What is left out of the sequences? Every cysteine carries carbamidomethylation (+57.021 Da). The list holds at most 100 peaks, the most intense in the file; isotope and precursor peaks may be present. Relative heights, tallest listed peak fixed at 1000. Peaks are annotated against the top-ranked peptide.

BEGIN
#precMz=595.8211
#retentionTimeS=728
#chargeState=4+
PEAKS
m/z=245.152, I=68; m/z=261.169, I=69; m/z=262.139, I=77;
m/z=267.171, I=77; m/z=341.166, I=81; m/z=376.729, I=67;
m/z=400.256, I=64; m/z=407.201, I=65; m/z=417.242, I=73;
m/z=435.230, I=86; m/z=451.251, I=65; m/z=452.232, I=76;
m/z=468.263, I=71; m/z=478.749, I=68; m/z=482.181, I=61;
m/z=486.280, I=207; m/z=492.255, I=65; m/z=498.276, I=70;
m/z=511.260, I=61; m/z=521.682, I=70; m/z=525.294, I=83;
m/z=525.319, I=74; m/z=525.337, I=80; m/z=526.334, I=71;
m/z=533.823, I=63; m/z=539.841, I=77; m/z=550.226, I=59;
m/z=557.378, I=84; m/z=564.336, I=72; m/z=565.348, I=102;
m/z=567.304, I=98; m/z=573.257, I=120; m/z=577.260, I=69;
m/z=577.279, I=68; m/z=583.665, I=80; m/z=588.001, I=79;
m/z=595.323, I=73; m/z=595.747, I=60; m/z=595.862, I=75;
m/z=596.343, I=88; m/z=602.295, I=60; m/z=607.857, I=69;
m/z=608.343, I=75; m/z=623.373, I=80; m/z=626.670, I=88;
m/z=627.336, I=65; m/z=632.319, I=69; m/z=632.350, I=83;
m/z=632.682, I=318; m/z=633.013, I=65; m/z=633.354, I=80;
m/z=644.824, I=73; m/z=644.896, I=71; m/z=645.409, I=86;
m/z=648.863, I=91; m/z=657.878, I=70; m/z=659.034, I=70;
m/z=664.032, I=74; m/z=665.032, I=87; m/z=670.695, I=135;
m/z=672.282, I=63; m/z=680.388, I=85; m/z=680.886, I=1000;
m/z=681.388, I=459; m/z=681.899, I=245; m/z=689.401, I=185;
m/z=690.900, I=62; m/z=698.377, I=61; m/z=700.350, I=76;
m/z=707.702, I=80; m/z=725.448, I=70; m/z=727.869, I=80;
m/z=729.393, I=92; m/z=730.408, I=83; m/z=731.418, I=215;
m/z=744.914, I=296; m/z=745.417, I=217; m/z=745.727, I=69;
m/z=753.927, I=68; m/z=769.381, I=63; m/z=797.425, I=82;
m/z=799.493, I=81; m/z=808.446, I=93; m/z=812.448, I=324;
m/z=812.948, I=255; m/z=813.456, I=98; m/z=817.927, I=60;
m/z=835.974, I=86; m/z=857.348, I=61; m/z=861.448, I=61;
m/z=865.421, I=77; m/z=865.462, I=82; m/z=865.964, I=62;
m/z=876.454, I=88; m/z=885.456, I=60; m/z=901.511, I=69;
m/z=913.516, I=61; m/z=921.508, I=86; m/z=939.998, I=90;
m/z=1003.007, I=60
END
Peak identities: y4 (486.280); y6 +KD (729.393); b3 +FFR (451.251); b4 +I (564.336); b6 +PF (808.446); b10++ (623.373); b11++ +D (680.886); b12++ +Q (744.914); b15+++ +YKD (632.350); y4-H2O (468.263); b13-NH3++ (817.927); b11++ 13C (681.388); b12++ 13C (745.417)
Likeliest peptide: FFRIPFIRPADQYKDPQNK, probability 0.90
Chemical formula: C112H166N30O28
Theoretical neutral mass: 2379.2488 Da
Precursor mass error: +2.7 ppm
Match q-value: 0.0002
Protein: Unconventional myosin-VI (Myo6, Q64331)
Location: 1147-1165
Organism: Mus musculus

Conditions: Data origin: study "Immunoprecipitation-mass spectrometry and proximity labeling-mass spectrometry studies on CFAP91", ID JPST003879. organism=Mus musculus. Conditions of this sample: method: nanoLC-MS/MS, timsTOF Pro. The digesting enzyme was trypsin.